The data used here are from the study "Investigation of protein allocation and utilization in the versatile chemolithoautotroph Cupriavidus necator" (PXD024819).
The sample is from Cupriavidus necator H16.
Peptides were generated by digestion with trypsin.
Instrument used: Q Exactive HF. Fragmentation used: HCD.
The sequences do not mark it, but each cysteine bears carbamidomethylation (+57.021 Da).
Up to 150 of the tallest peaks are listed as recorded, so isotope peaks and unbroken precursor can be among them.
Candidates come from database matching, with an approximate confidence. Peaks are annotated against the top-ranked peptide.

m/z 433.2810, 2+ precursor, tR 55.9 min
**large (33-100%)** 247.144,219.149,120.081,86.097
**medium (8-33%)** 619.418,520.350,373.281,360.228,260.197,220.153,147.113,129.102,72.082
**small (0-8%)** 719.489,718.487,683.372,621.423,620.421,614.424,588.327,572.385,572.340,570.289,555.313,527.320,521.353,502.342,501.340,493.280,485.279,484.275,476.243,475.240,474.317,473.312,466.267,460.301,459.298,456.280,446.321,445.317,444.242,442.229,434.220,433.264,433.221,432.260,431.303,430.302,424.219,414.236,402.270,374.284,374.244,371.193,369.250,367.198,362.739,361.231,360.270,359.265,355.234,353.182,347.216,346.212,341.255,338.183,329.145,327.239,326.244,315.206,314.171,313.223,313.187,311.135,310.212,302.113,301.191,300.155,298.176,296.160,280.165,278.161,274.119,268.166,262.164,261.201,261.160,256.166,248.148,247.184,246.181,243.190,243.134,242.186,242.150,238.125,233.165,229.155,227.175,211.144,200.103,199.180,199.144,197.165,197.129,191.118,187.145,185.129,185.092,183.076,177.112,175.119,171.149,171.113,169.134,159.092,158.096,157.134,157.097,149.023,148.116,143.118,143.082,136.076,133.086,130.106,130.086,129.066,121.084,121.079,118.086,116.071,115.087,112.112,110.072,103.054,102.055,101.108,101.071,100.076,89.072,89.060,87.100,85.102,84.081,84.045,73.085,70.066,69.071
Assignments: 147.11 y(1) +K, 260.20 y(2) +L, 373.28 y(3) +L, 520.35 y(4) +F, 619.42 y(5) +V, 310.21 y(5)^2, 718.49 y(6) +V, 247.14 b(2) +FV, 346.21 b(3) +V, 493.28 b(4) +F, 129.10 y(1)-18, 130.09 y(1)-17, 242.19 y(2)-18, 502.34 y(4)-18, 219.15 a(2), 171.15 int(VV-28), 199.14 int(VV), 199.18 int(LL-28), 227.18 int(LL), 233.17 int(FL-28), 261.16 int(FL), 360.23 int(VFL), 374.24 int(FLL), 459.30 int(VVFL), 473.31 int(VFLL), 72.08 imm V, 84.08 imm K-17, 86.10 imm L/I, 101.11 imm K, 120.08 imm F, 73.09 imm V isotope, 87.10 imm L/I isotope, 121.08 imm F isotope, 130.11 y(1)-18 isotope, 148.12 y(1) isotope, 220.15 a(2) isotope, 243.19 y(2)-18 isotope, 248.15 b(2) isotope, 261.20 y(2) isotope, 262.16 int(FL) isotope, 347.22 b(3) isotope, 361.23 int(VFL) isotope, 374.28 y(3) isotope, 460.30 int(VVFL) isotope, 474.32 int(VFLL) isotope, 521.35 y(4) isotope, 620.42 y(5) isotope, 621.42 y(5) 2nd isotope, 719.49 y(6) isotope
Top candidate: FVVFLLK, almost certain, 99%
PTMs: none | Chemical formula: C46H72N8O8 | Monoisotopic mass: 864.5473 Da | Precursor error: +0.2 ppm | Matched intensity: 83% | Cleavages seen: 6 of 6 | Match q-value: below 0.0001 | Source protein: Cupin domain-containing protein (H16_B1404, Q0K1D1) | Organism: Cupriavidus necator